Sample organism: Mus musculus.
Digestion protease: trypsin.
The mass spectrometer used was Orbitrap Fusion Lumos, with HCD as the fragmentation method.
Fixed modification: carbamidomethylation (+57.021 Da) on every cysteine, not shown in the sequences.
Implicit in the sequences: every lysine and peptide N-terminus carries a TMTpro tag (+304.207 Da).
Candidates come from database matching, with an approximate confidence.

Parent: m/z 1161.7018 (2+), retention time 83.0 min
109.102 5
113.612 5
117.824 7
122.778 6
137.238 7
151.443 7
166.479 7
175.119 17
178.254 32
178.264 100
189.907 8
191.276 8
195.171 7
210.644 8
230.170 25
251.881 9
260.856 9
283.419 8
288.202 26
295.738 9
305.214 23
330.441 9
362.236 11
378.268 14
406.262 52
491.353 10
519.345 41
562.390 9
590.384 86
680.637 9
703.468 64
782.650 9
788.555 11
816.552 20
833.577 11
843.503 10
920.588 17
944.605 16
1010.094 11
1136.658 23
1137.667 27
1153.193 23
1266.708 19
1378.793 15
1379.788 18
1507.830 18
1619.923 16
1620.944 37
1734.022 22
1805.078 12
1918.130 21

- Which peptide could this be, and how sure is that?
  TLAILQIESEKAELR
Posterior probability: 99%

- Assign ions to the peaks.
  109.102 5 ?
113.612 5 ?
117.824 7 ?
122.778 6 ?
137.238 7 ?
151.443 7 ?
166.479 7 ?
175.119 17 y1
178.254 32 ?
178.264 100 ?
189.907 8 ?
191.276 8 ?
195.171 7 ?
210.644 8 ?
230.170 25 ?
251.881 9 ?
260.856 9 ?
283.419 8 ?
288.202 26 y2
295.738 9 ?
305.214 23 whole tag
330.441 9 ?
362.236 11 ?
378.268 14 a1
406.262 52 b1
491.353 10 a2
519.345 41 b2
562.390 9 a3
590.384 86 b3
680.637 9 ?
703.468 64 b4
782.650 9 ?
788.555 11 a5
816.552 20 b5
833.577 11 ?
843.503 10 ?
920.588 17 y5
944.605 16 b6
1010.094 11 ?
1136.658 23 y7
1137.667 27 y7 iso1
1153.193 23 precursor-NH3^2
1266.708 19 ?
1378.793 15 y9
1379.788 18 y9 iso1
1507.830 18 ?
1619.923 16 y11
1620.944 37 ?
1734.022 22 ?
1805.078 12 ?
1918.130 21 ?

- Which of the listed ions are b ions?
  b1, b2, b3, b4, b5 and b6.

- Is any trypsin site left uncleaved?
  The number of missed sites is 1: after K11.

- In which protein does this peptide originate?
  NADH dehydrogenase [ubiquinone] 1 beta subcomplex subunit 5, mitochondrial (Ndufb5, Q9CQH3), residues 136 to 150.